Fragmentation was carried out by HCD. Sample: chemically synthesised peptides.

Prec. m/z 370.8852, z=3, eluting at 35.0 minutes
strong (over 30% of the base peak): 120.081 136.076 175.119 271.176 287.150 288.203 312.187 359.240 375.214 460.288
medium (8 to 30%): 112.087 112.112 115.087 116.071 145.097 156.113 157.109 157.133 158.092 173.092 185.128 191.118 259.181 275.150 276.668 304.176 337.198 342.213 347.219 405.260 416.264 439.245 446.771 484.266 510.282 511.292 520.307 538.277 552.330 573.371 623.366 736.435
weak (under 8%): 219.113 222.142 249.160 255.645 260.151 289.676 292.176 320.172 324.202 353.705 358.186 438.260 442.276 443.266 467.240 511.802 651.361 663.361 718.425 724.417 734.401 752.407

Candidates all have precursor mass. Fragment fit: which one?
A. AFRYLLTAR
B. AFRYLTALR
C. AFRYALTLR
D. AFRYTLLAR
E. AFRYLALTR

Option B. How many b and y ions match? 10 for A, 13 for B, 9 for C, 11 for D and 10 for E.

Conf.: very high
Peak identities: y1 175.119, y2 288.203, y3 359.240, y4 460.288, y5 573.371, y6 736.435, y7(2+) 446.771, y8(2+) 520.307, b2 219.113, b3 375.214, b4 538.277, b5 651.361, b6 752.407, y1-H2O 157.109, y1-NH3 158.092, y2-NH3 271.176, y3-NH3 342.213, y4-H2O 442.276, y4-NH3 443.266, y6-H2O 718.425, y7-NH3(2+) 438.260, b3-NH3 358.186, b6-H2O 734.401, a2 191.118, a3 347.219, a4 510.282, a5 623.366, a6 724.417, TA-CO internal 145.097, AL-CO internal 157.133, TA internal 173.092, AL internal 185.128, RY-CO internal 292.176, FR internal 304.176, RY internal 320.172, FRY internal 467.240, imm R-NH3 112.087, imm F 120.081, imm Y 136.076